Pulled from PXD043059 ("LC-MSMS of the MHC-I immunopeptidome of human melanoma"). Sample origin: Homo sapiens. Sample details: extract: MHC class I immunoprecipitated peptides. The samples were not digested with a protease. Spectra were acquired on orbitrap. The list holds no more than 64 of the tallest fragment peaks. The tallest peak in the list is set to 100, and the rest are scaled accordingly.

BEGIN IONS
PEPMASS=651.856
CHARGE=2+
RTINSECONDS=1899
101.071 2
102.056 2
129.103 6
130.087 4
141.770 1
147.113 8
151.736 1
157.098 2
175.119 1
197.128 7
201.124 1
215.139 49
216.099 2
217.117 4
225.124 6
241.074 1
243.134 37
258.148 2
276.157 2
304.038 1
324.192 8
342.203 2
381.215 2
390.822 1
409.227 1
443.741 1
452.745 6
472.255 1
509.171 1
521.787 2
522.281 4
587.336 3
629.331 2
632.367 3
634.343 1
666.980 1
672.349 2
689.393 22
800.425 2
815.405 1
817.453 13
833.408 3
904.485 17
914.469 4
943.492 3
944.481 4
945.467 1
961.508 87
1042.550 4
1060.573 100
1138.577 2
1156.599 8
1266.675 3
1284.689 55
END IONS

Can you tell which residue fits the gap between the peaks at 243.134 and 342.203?
The gap comes to 99.069. The residue that fits is valine (V), residue mass 99.068.

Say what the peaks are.
* 147.113 = y1
* 276.157 = y2
* 632.367 = y5
* 689.393 = y6
* 817.453 = y7
* 409.227 = y7++
* 904.485 = y8
* 452.745 = y8++
* 961.508 = y9
* 1060.573 = y10
* 587.336 = y11++
* 243.134 = b2
* 342.203 = b3
* 914.469 = b9
* 1156.599 = b11
* 129.103 = y1-H2O
* 130.087 = y1-NH3
* 258.148 = y2-H2O
* 800.425 = y7-NH3
* 443.741 = y8-H2O++
* 943.492 = y9-H2O
* 944.481 = y9-NH3
* 472.255 = y9-H2O++
* 521.787 = y10-H2O++
* 522.281 = y10-NH3++
* 225.124 = b2-H2O
* 324.192 = b3-H2O
* 381.215 = b4-H2O
* 1138.577 = b11-H2O
* 102.056 = a1
* 215.139 = a2
* 157.098 = internal-VG
* 216.099 = internal-SQ
* 101.071 = immonium Q

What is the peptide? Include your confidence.
EIVGSQGSRLEK - 0.99

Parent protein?
Copine-8 (CPNE8, Q86YQ8), residues 122 to 133.